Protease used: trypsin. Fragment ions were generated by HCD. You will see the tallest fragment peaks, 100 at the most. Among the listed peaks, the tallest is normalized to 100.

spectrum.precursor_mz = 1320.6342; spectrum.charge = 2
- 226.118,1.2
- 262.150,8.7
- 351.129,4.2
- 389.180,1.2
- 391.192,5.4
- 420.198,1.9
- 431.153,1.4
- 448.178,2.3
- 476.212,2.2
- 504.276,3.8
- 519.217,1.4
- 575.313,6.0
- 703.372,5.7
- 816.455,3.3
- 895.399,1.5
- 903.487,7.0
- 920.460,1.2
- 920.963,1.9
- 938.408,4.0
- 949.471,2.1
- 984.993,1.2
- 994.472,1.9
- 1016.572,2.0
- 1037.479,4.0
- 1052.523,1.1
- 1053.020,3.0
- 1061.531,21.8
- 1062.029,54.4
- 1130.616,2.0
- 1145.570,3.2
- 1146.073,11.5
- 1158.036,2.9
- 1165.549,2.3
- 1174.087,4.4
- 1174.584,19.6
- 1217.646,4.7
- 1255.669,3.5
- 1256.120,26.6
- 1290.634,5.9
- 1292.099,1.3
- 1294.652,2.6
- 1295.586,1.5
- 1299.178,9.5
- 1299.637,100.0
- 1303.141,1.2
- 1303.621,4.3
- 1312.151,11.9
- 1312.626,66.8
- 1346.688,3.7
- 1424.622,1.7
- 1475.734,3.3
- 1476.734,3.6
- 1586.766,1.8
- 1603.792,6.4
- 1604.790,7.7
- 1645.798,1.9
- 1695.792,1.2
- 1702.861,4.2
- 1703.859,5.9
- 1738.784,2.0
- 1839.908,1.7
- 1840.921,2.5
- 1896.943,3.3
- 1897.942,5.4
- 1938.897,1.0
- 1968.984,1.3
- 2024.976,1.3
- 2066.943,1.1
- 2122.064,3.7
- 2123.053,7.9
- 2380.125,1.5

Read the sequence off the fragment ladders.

For precursor m/z 1320.6342 and charge 2+: neutral mass 2639.254 Da.

y-ion series, C-terminus onward, starting at 19.018 (water plus a proton):
y2 262.150: +243.132 = a mass that would fit D + K, or R + S
y3 391.192: +129.042 = E
y4 504.276: +113.084 = L/I
y5 575.313: +71.037 = A
y6 703.372: +128.059 = Q
y7 816.455: +113.083 = L/I
y8 903.487: +87.032 = S
y9 1016.572: +113.085 = L/I
y10 1130.616: +114.044 = N
y11 1217.646: +87.030 = S
y12 1346.688: +129.042 = E
y13 1475.734: +129.046 = E
y14 1603.792: +128.058 = Q
y15 1702.861: +99.069 = V
y16 1839.908: +137.047 = H
y17 1896.943: +57.035 = G
y ion 2122.064: +225.121 = a mass that would fit P + Q
Remainder from the last y ion to MH+: 518.20 = residues not identified by this step

Starting from a proton (1.007), the b series reads from the N-terminus:
b ion 351.129: +350.122 = residues not identified by this step
b ion 448.178: +97.049 = P
b ion 519.217: +71.039 = A
b ion 938.408: +419.191 = residues not identified by this step
b ion 1037.479: +99.071 = V

Result: (350.122 Da)PA(225.121 Da)GHVQEESNLSLQALE(243.132 Da), incomplete where a mass is shown. Leu and Ile weigh the same, so both are written L.

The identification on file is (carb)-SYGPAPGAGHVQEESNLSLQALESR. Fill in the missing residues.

Gap 350.122 -> (carb)-SYG (350.123)
Gap 225.121 -> PGA (225.111)
Gap 243.132 -> SR (243.133)
Total: 2639.258 Da calculated, 2639.254 Da from the precursor.

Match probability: 99%
Peak identities: 262.15 = y2 +SR | 391.19 = y3 +E | 504.28 = y4 +L | 575.31 = y5 +A | 703.37 = y6 +Q | 816.46 = y7 +L | 903.49 = y8 +S | 1016.57 = y9 +L | 1130.62 = y10 +N | 1217.65 = y11 +S | 1346.69 = y12 +E | 1475.73 = y13 +E | 1603.79 = y14 +Q | 1702.86 = y15 +V | 1839.91 = y16 +H | 920.46 = y16^2 | 1896.94 = y17 +G | 2024.98 = y19 +GA | 2122.06 = y20 +P | 1061.53 = y20^2 | 1145.57 = y22^2 +PA | 1174.09 = y23^2 +G | 351.13 = b3 +(carb)-SYG | 448.18 = b4 +P | 519.22 = b5 +A | 938.41 = b10 | 1037.48 = b11 +V | 1586.77 = y14-17 | 1052.52 = y20-18^2 | 1053.02 = y20-17^2 | 226.12 = internal GPA | 389.18 = internal YGPA | 420.20 = internal PGAGH | 920.96 = y16^2+i | 1062.03 = y20^2+i | 1476.73 = y13+i | 1604.79 = y14+i | 1703.86 = y15+i | 1840.92 = y16+i | 1897.94 = y17+i | 2123.05 = y20+i